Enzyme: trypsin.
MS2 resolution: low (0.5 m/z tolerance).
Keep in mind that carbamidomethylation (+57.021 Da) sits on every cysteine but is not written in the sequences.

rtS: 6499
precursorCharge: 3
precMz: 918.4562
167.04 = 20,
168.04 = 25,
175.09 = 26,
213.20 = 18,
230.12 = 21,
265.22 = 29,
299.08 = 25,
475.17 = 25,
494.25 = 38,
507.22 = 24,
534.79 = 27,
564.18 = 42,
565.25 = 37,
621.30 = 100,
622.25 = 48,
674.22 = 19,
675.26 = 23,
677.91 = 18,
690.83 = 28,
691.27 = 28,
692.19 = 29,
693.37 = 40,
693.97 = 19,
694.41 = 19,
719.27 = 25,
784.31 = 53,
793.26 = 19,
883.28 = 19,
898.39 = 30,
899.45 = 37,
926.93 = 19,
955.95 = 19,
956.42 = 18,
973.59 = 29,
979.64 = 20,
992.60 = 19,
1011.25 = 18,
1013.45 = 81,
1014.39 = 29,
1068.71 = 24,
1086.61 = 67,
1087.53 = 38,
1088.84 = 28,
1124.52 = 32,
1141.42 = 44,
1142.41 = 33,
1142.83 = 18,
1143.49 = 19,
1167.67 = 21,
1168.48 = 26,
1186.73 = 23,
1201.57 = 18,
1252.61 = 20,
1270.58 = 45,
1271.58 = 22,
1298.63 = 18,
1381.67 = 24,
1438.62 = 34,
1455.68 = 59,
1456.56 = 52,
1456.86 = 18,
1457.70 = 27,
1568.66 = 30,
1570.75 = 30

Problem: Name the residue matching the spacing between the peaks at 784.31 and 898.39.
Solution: The interval measures 114.08 and matches asparagine (N), residue mass 114.04.

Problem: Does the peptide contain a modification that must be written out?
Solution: Negative.

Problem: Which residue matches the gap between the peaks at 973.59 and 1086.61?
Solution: The residue matching the gap of 113.02 is leucine or isoleucine (L/I), residue mass 113.08.

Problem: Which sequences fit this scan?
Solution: EYTVKAPPSIVLGQEQDNYGGGFQR
Probability correct: 0.99
Next best: none in contention

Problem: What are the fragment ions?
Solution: 175.09 y1, 507.22 y4, 564.18 y5, 784.31 y7, 898.39 y8, 1013.45 y9, 1141.42 y10, 1270.58 y11, 1455.68 y13, 1568.66 y14, 692.19 b6, 973.59 b9, 1086.61 b10, 1298.63 b12, 1124.52 b21^2, 690.83 y12-H2O^2, 719.27 y13-H2O^2, 475.17 b4-H2O, 674.22 b6-H2O, 675.26 b6-NH3, 956.42 b9-NH3, 1167.67 b11-H2O, 265.22 a2, 621.30 y6 or b5, 1014.39 y9 M+1, 1087.53 b10 M+1, 1142.41 y10 M+1, 1271.58 y11 M+1, 1456.56 y13 M+1

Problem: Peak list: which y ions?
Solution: y1, y4, y5, y7, y8, y9, y10, y11, y13 and y14.

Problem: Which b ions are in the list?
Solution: b6, b9, b10, b12 and b21.

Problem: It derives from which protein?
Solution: Serum amyloid P-component (Apcs, P12246), residues 142 to 166.